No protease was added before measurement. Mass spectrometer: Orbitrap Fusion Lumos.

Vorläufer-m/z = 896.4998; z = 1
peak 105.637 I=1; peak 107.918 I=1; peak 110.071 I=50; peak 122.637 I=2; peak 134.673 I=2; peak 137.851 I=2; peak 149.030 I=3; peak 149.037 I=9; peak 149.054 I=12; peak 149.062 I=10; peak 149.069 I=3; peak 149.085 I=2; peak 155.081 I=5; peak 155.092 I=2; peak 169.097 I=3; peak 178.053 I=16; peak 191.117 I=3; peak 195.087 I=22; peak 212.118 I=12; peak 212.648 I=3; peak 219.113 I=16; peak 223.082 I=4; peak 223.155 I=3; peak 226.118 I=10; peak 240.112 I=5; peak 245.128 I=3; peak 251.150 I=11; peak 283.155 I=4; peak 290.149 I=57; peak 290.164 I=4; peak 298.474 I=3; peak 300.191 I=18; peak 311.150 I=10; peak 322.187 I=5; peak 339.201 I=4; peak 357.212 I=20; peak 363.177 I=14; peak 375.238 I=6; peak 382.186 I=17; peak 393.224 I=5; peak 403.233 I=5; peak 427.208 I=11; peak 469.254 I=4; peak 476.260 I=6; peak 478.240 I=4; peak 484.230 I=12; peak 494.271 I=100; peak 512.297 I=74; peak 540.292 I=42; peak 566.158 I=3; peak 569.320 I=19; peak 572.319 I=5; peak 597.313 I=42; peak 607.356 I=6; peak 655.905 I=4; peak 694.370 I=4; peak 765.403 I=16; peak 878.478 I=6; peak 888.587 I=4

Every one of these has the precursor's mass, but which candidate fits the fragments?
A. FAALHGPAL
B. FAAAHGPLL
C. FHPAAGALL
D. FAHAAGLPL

FAALHGPAL, option A. b and y ions that find a matching peak: 11 for A, 4 for B, 2 for C and 3 for D.

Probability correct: 0.99
Labelled peaks: imm(H) 110.071; internal GP 155.081; internal PA 169.097; a2 191.117; internal HG 195.087; b2 219.113; internal LH-CO 223.155; internal GPA 226.118; internal LH 251.150; b3 290.149; y3 300.191; internal ALH 322.187; y4-H2O 339.201; y4 357.212; internal HGPA 363.177; a4 375.238; internal AALH 393.224; b4 403.233; y5 494.271; a5 512.297; b5 540.292; a6 569.320; b6 597.313; y6 607.356; b7 694.370; b8 765.403